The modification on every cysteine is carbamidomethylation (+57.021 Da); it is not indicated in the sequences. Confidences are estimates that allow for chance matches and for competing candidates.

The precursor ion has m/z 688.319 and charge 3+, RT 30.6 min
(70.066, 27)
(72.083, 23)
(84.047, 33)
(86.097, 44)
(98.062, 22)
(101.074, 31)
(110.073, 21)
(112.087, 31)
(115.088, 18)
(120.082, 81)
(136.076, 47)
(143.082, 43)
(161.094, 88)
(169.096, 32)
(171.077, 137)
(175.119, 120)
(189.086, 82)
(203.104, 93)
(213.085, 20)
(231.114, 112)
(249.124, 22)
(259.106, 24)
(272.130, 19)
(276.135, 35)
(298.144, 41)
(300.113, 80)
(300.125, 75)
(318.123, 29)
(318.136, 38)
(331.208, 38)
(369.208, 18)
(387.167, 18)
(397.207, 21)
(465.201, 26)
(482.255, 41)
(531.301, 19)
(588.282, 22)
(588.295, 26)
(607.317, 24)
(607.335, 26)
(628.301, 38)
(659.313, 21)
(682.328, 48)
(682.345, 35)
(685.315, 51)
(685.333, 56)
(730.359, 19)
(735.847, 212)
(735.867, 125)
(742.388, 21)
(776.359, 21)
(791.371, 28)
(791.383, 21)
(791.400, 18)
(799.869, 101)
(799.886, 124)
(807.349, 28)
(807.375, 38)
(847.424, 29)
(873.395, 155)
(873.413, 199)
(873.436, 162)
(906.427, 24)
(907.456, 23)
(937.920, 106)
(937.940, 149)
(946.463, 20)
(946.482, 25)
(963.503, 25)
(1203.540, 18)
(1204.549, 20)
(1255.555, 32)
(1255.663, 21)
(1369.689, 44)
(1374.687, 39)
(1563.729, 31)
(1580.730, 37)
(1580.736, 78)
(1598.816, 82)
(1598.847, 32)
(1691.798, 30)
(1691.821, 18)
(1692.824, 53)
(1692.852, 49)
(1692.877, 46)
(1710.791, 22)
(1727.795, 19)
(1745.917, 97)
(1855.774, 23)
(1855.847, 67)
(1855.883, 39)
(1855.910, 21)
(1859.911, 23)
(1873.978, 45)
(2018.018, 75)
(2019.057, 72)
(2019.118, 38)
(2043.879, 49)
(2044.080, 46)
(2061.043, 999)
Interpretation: STEFQTNYEGLADRFER
Confidence: very high
Modifications: none | Molecular formula: C89H131N25O32 | Share of listed intensity explained: 31% | Source protein: UvrABC system protein A (Q8GMI3) | Location: 246-262 | Species: Streptomyces globisporus | Stretches of unproven order: Y8-E9, G10-L11, A12-D13, R14-E16
Matched peaks:
- imm L/I, 86.097
- imm R-NH3, 112.087
- imm F, 120.082
- imm Y, 136.076
- a2, 161.094
- b2-H2O, 171.077
- y1, 175.119
- b2, 189.086
- b3-H2O, 300.125
- y6^2+, 397.207
- b4, 465.201
- y8^2+, 482.255
- y4, 607.335
- y10^2+, 628.301
- y16^3+, 659.313
- prec-H2O^3+, 682.328
- y11^2+, 685.333
- y12^2+, 735.847
- y6-NH3, 776.359
- y13-NH3^2+, 791.371
- y13^2+, 799.886
- y14^2+, 873.413
- y15^2+, 937.940
- y8-NH3, 946.482
- y8, 963.503
- y13-H2O, 1580.736
- y14-H2O, 1727.795

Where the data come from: The sample analysed here came from Streptomyces globisporus. Mycelium sonicated in ammonium bicarbonate, TCA/acetone precipitation, DTT reduction, iodoacetamide alkylation, trypsin/LysC digestion; microflow C18 LC (90 min gradient) on a TripleTOF 5600, positive ESI, data-dependent acquisition. The sample: material: mycelium; setting: rhizosphere isolate of wild medicinal plants; medium: ISP-4 broth; time: 3 days growth; extract: intracellular proteins, tryptic digest. Digest: trypsin. The spectra were recorded on TripleTOF 5600.